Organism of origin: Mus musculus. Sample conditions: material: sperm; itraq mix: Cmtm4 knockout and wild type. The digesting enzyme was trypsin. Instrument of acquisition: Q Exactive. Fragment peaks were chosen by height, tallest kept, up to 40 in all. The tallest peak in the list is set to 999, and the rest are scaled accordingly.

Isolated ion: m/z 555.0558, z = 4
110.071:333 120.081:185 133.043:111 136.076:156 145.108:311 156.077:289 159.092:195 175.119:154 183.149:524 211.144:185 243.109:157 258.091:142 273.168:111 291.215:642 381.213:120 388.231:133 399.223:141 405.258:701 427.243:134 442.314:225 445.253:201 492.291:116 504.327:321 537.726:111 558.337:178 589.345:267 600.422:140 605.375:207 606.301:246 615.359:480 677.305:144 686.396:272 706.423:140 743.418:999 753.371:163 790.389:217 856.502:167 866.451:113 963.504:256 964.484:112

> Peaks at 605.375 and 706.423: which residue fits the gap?
The observed gap, 101.048, agrees with the residue mass of threonine (T), 101.048.

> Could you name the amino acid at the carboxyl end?
Lysine, i.e. K.

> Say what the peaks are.
291.215 [y1]; 405.258 [y2]; 504.327 [y3]; 605.375 [y4]; 706.423 [y5]; 866.451 [y6]; 963.504 [y7]; 273.168 [b1]; 445.253 [b3]; 558.337 [b4]; 615.359 [b5]; 686.396 [b6]; 743.418 [b7]; 856.502 [b8]; 388.231 [y2-NH3]; 427.243 [b3-H2O]; 183.149 [internal LP-CO]; 211.144 [internal LP]; 258.091 [internal PC(+57.02)]; 399.223 [internal PIST]; 133.043 [imm. C(cam)]; 145.108 [intact tag]

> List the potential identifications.
1. (+144.10)-QATLGAGLPISTPC(+57.02)TTVNK(+144.10) | confident, 99%